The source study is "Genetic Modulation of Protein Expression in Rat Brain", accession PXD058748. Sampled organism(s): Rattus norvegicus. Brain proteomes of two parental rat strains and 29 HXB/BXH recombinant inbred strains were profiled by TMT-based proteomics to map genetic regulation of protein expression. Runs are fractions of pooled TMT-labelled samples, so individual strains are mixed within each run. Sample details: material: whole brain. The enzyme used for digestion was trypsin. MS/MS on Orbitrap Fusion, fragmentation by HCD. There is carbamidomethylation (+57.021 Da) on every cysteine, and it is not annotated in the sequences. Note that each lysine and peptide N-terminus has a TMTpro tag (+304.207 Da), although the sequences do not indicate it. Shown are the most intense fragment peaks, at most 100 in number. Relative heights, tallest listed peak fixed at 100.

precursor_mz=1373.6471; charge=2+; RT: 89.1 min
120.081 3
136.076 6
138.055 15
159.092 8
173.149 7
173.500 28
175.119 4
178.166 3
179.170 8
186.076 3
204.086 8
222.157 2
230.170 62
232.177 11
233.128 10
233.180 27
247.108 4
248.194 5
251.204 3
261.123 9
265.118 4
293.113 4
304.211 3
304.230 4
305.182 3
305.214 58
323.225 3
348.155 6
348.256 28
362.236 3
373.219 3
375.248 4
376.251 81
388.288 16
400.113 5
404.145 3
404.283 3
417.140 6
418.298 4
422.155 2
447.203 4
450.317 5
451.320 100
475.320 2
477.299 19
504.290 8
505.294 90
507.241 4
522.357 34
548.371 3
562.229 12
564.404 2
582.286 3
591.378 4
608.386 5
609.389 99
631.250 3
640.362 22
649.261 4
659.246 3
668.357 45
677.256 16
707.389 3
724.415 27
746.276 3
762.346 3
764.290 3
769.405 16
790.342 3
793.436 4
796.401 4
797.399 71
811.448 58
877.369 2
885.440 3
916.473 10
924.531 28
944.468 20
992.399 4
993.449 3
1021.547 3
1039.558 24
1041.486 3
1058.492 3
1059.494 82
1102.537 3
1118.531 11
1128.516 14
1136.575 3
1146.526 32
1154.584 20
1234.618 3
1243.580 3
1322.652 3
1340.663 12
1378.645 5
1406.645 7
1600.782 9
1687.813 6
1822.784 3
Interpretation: AEYEFDSPYWDDISDSAK
Confidence in the match: 0.99
Not ruled out: none found
Molecular formula: C112[13C]14H178N22[15N]4O42
Error: -5.3 ppm
Matched intensity: 79%
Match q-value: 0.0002
Order not fixed by the main ion series: none
Fragment annotation:
* 120.081 = imm F
* 136.076 = imm Y
* 159.092 = imm W
* 233.128 = int PY-CO
* 261.123 = int PY
* 265.118 = int EY-CO
* 293.113 = int EY
* 305.214 = whole tag
* 348.155 = int SPY
* 348.256 = a1
* 376.251 = b1
* 404.145 = int EYE-H2O
* 417.140 = int WDD
* 422.155 = int EYE
* 447.203 = int PYW
* 451.320 = y1
* 477.299 = a2
* 505.294 = b2
* 522.357 = y2
* 562.229 = int PYWD
* 591.378 = y3-H2O
* 609.389 = y3
* 640.362 = a3
* 668.357 = b3
* 677.256 = int PYWDD
* 707.389 = y4-NH3
* 724.415 = y4
* 769.405 = a4
* 790.342 = int PYWDDI
* 793.436 = y5-H2O
* 797.399 = b4
* 811.448 = y5
* 916.473 = a5
* 924.531 = y6
* 944.468 = b5
* 1021.547 = y7-H2O
* 1039.558 = y7
* 1041.486 = b6-H2O
* 1059.494 = b6
* 1118.531 = a7
* 1128.516 = b7-H2O
* 1136.575 = y8-H2O
* 1146.526 = b7
* 1154.584 = y8
* 1243.580 = b8
* 1322.652 = y9-H2O
* 1340.663 = y9
* 1378.645 = a9
* 1406.645 = b9
* 1600.782 = y11
* 1687.813 = y12
* 1822.784 = b12